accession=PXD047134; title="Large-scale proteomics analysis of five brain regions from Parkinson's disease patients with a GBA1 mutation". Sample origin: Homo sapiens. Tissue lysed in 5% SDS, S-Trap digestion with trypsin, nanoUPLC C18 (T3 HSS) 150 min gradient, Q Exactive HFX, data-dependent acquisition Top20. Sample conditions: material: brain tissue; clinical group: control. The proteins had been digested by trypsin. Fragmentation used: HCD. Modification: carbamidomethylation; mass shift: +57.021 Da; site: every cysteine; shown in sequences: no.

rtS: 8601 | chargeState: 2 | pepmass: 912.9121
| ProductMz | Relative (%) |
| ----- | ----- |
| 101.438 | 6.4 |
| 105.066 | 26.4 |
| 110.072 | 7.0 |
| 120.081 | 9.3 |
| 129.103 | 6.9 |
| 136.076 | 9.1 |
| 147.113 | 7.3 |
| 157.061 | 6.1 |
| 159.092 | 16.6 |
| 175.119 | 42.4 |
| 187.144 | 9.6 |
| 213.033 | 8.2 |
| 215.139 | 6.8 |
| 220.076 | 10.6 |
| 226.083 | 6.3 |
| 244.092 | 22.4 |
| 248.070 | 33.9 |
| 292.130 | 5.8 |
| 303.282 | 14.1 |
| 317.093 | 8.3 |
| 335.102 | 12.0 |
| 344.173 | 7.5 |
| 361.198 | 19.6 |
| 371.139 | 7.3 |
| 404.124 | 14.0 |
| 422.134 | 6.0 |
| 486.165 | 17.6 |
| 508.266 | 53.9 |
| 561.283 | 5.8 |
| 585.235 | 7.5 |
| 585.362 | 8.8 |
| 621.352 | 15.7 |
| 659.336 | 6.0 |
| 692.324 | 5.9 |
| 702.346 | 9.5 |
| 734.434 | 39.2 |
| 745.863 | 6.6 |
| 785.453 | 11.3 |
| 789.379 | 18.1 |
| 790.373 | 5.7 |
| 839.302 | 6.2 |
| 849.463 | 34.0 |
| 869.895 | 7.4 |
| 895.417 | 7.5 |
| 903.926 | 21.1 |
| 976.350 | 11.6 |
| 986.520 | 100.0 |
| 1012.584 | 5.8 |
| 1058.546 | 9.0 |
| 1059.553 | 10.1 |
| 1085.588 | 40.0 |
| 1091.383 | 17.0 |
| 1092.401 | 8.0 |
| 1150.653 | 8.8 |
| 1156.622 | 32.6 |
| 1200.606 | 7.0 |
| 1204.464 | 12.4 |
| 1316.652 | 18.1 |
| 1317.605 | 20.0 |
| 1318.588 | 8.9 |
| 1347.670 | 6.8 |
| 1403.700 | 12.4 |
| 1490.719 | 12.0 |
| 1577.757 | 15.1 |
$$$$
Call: SCSSSCAVHDLIFWR
Chance of being right: 0.99
Also possible: none in contention
Elemental formula: C78H117N23O24S2 | Calculated mass: 1823.8083 Da | Matched intensity: 66% | Bond coverage: 13 of 14 | Observed mass: 1823.810 Da | Stretches of unproven order: S1-C2
Fragment assignments:
175.119  y1
361.198  y2
508.266  y3
621.352  y4
734.434  y5
849.463  y6
986.520  y7
1085.588  y8
1156.622  y9
1316.652  y10
1403.700  y11
702.346  y11^2+
1490.719  y12
745.863  y12^2+
1577.757  y13
789.379  y13^2+
248.070  b2
335.102  b3
422.134  b4
839.302  b8
976.350  b9
1091.383  b10
1204.464  b11
344.173  y2-17
317.093  b3-18
404.124  b4-18
220.076  a2
110.072  H immonium
120.081  F immonium
159.092  W immonium